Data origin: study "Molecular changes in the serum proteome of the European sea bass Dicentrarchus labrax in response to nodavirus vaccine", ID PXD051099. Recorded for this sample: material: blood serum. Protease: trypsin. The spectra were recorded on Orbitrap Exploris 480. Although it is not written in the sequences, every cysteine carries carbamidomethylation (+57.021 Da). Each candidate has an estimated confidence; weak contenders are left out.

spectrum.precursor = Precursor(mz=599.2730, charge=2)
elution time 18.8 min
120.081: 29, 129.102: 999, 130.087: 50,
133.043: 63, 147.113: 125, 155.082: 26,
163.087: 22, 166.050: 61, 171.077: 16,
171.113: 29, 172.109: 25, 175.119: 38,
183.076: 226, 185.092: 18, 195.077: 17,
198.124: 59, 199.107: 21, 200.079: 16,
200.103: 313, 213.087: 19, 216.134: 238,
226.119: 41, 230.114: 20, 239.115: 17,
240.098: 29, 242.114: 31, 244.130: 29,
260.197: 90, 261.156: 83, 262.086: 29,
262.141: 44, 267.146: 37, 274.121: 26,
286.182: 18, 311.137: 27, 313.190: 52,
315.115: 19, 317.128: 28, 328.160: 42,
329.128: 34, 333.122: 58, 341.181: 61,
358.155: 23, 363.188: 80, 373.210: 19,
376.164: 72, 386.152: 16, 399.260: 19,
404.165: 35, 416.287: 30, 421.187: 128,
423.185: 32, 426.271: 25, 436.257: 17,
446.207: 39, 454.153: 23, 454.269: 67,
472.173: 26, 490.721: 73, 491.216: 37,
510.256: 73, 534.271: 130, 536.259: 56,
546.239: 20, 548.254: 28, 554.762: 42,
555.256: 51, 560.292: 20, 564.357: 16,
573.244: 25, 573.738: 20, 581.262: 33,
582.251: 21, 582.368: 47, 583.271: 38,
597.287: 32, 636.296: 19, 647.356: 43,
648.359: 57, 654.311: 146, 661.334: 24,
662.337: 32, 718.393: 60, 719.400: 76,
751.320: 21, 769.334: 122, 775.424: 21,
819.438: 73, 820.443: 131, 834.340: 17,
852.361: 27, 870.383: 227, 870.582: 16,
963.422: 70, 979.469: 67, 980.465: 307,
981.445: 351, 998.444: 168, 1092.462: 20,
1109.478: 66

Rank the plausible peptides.
AQQTDGSFTDK - 99%

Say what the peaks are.
120.081 is imm. F; 129.102 is y1-H2O; 130.087 is y1-NH3; 147.113 is y1; 172.109 is a2; 183.076 is b2-NH3; 200.103 is b2; 244.130 is y2-H2O; 262.141 is y2; 311.137 is b3-NH3; 328.160 is b3; 363.188 is y3; 376.164 is y7-H2O²⁺; 490.721 is y9-H2O²⁺; 491.216 is y9-NH3²⁺; 510.256 is y4; 597.287 is y5; 636.296 is y6-H2O; 654.311 is y6; 751.320 is y7-H2O; 769.334 is y7; 870.383 is y8; 998.444 is y9; 1109.478 is y10-NH3

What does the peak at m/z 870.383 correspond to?
The peak at m/z 870.383 belongs to y8, i.e. the last 8 residues (TDGSFTDK), charge 1+.

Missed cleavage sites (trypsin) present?
None were missed.

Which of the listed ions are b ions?
b2 and b3.